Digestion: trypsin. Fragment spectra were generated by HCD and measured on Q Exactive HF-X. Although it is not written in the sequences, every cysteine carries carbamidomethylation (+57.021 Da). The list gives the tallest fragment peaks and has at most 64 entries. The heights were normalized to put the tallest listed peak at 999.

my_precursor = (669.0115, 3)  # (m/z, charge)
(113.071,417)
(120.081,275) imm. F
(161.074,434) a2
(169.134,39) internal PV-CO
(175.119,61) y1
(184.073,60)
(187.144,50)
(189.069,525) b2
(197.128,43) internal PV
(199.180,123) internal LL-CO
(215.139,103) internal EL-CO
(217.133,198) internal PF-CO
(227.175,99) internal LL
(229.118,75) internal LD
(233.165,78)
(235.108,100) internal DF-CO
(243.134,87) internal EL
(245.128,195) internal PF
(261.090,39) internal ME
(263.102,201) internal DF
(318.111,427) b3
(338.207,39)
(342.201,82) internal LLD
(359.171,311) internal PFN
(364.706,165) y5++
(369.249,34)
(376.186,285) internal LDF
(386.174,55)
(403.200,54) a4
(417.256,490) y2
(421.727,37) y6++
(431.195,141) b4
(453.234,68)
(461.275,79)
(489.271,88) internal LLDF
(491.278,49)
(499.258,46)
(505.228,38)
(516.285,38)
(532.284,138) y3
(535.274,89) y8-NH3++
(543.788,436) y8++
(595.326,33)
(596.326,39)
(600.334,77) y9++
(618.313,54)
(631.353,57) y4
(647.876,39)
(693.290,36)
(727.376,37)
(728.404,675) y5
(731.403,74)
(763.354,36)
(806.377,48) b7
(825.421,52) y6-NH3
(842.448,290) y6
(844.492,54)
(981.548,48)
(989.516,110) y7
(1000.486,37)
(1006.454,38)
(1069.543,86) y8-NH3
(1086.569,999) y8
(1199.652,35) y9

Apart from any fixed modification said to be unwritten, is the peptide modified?
Yes, the following: a diglycine remnant of ubiquitin on K15.

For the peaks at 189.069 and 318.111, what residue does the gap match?
The difference is 129.042, which corresponds to glutamate (E), residue mass 129.043.

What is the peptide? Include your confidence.
GMELLDFIPFNPVDK[GG]R
P(correct): 0.99

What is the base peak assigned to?
Identity of m/z 1086.569: y8 - the last 8 residues (PFNPVDKR), charge 1+.

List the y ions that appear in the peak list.
y1, y2, y3, y4, y5, y6, y7, y8 and y9.

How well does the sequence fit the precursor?
Since the calculated m/z is 669.0119, the error works out to -0.6 ppm.